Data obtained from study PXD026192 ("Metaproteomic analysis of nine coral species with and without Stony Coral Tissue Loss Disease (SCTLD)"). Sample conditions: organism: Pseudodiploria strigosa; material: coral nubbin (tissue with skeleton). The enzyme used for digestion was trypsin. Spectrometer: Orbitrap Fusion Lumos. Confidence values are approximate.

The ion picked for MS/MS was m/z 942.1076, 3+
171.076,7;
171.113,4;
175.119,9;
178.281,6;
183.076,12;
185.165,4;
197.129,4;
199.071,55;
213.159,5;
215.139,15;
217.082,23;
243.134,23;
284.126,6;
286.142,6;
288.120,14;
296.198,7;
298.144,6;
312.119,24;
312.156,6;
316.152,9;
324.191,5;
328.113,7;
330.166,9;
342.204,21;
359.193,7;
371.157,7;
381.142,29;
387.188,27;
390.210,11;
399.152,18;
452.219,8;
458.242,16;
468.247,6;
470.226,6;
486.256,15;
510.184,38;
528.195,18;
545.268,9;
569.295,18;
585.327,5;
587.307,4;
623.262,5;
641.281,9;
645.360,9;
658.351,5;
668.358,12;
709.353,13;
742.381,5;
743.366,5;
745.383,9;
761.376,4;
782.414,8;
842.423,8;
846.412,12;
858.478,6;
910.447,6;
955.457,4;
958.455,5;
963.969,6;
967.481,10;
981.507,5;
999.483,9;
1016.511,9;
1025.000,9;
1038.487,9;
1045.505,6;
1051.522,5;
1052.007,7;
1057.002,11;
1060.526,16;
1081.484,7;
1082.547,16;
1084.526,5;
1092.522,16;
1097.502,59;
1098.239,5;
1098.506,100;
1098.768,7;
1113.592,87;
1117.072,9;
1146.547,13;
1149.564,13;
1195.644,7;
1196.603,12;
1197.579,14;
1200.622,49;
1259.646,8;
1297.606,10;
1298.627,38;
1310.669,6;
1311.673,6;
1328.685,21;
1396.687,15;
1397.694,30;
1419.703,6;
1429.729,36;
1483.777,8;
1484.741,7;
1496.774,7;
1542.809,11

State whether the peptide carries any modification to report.
The answer is yes: cyclisation to pyroglutamate on the N-terminus and oxidation on M25.

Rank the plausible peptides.
[-17.0265]-QAESELADANESLSHLTAQHGSLSM[+15.9949]AK
Probability correct: 0.99

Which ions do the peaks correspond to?
452.219 y4
709.353 y7 +GSL
846.412 y8 +H
1045.505 y10 +AQ
1146.547 y11 +T
1259.646 y12 +L
1396.687 y13 +H
742.381 y14++ +S
842.423 y16++ +SL
963.969 y18++ +NE
999.483 y19++ +A
1057.002 y20++ +D
1092.522 y21++ +A
183.076 b2 +[-17.0265]-QA
312.119 b3 +E
399.152 b4 +S
528.195 b5 +E
641.281 b6 +L
645.360 y7-CH4SO
782.414 y8-CH4SO
981.507 y10-CH4SO
1195.644 y12-CH4SO
955.457 y18-NH3++
1025.000 y20-CH4SO++
1060.526 y21-CH4SO++
381.142 b4-H2O
510.184 b5-H2O
623.262 b6-H2O
284.126 a3
371.157 a4
288.120 internal-AES
312.156 internal-SEL-H2O
330.166 internal-SEL
Likely also present: VTDAVVTVPAYFNDSQR, 2+, precursor 941.47. Ions: y1 175.119, b3 316.152, b4 387.188, y3 390.210, b5 486.256, b6 585.327, y9 1097.502